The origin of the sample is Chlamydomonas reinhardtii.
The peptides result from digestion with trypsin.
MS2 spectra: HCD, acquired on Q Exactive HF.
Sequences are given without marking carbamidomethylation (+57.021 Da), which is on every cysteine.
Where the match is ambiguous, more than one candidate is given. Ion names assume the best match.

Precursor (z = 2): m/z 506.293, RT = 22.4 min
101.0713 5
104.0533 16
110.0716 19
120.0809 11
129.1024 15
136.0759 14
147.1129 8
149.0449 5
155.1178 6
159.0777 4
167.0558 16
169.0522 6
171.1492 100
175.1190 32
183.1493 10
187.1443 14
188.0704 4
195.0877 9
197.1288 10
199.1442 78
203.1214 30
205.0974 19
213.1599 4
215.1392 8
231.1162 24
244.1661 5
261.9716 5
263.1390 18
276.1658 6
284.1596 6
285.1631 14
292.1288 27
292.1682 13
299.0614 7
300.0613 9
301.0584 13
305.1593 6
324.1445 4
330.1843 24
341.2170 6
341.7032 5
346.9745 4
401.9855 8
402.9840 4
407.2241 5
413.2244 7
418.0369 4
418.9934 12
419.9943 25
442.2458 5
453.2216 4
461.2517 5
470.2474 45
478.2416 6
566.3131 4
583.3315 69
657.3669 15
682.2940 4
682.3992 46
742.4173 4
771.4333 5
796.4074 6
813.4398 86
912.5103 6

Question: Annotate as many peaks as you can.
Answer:
175.1190  y1 +R
276.1658  y2 +T
413.2244  y3 +H
470.2474  y4 +G
583.3315  y5 +L
292.1682  y5(2+)
682.3992  y6 +V
341.7032  y6(2+)
813.4398  y7 +M
407.2241  y7(2+)
912.5103  y8 +V
199.1442  b2 +VV
330.1843  b3 +M
453.2216  y4-NH3
796.4074  y7-NH3
171.1492  a2
195.0877  int(GH)
203.1214  int(VM-CO)
213.1599  int(VL)
231.1162  int(VM)
104.0533  imm. M
110.0716  imm. H

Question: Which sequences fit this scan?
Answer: {"VVMVLGHTR": "99%"}

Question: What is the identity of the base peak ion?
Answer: m/z 171.1492 is a2: the first 2 residues (VV), charge 1+, minus CO.